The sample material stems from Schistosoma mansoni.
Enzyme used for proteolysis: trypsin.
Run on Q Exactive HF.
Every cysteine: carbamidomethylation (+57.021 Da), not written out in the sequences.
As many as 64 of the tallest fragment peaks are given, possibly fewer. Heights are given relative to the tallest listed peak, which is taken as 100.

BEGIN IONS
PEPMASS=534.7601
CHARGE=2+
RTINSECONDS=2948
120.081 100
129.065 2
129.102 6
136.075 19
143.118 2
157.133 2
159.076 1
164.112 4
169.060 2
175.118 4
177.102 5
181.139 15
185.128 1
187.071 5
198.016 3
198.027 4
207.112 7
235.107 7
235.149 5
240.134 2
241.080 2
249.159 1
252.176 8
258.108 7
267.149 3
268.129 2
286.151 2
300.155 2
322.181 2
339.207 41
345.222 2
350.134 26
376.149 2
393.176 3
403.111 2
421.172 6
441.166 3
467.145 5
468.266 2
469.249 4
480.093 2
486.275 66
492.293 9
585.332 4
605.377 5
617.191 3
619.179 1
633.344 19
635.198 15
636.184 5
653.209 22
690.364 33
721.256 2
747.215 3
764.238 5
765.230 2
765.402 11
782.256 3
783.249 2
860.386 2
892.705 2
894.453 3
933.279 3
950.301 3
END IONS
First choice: SSECIFGLR
Probability correct: 99%
Modified residues: only the fixed ones; Chemical formula: C45H73N13O15S; Explained intensity: 25%; Bonds covered: 6 of 8; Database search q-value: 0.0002; Species: Schistosoma mansoni; Observed mass: 1067.506 Da
Peak annotations: Imm-F 120.081, y1 175.118, y3 345.222, y4 492.293, y5 605.377, y6 765.402, y7 894.453